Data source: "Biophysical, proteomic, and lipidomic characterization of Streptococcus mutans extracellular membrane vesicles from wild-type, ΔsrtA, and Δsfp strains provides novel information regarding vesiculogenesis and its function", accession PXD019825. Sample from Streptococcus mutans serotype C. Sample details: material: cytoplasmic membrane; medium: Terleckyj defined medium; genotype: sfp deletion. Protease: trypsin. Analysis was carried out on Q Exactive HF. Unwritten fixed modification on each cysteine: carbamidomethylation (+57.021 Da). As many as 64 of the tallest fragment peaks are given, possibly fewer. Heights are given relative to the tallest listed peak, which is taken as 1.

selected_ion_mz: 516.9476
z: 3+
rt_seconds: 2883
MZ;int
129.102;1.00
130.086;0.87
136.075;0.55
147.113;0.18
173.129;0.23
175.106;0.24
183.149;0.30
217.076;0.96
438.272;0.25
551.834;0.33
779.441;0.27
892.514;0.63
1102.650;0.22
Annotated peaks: 147.113 y1 | 438.272 y3 | 779.441 y6 | 892.514 y7 | 1102.650 y9 | 551.834 y9^2+ | 129.102 y1-H2O | 130.086 y1-NH3 | 175.106 a2 | 136.075 imm. Y
First choice: TTDEPILNNLYKK [highly likely]
Modifications: none | Chemical formula: C69H113N17O23 | Calculated mass: 1547.8195 Da | Bond coverage: 5 of 12 | Protein: Methionine import ATP-binding protein MetN (metN, Q93DA2) | Location: 287-299 | Order not fixed by the main ion series: T1-E4, P5-I6, N8-L10, Y11-K12